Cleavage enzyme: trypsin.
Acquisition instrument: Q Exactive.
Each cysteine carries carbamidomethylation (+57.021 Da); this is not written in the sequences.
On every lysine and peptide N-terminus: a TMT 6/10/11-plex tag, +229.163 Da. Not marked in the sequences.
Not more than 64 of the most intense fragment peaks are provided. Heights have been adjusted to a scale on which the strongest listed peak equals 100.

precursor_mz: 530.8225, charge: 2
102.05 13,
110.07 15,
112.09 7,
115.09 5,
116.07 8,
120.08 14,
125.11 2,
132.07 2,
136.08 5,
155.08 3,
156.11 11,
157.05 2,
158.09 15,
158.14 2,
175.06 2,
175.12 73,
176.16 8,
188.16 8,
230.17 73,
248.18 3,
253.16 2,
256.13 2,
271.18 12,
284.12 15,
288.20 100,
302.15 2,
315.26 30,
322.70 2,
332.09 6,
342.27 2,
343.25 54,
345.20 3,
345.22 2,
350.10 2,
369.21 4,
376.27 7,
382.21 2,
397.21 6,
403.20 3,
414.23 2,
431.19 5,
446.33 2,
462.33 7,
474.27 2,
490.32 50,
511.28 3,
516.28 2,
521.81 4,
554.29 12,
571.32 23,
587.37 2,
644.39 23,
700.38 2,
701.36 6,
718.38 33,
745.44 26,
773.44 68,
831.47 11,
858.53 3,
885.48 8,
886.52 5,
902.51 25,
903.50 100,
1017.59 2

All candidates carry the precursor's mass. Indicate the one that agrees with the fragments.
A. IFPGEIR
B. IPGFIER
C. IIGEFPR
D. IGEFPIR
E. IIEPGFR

Option: A; peptide: IFPGEIR. Count the b and y ions that match: 11 for A, 5 for B, 4 for C, 6 for D and 4 for E.

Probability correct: 99%
Assignments: E immonium = 102.05, R-NH3 immonium = 112.09, F immonium = 120.08, int PG = 155.08, y1-NH3 = 158.09, y1 = 175.12, intact tag = 230.17, y2-NH3 = 271.18, int PGE = 284.12, y2 = 288.20, int FPG = 302.15, a1 = 315.26, b1 = 343.25, int PGEI = 397.21, int FPGE = 431.19, a2 = 462.33, y4 = 474.27, b2 = 490.32, precursor-H2O^2 = 521.81, y5-NH3 = 554.29, y5 = 571.32, b3 = 587.37, b4 = 644.39, y6-H2O = 700.38, y6-NH3 = 701.36, y6 = 718.38, a5 = 745.44, b5 = 773.44, a6 = 858.53, b6 = 886.52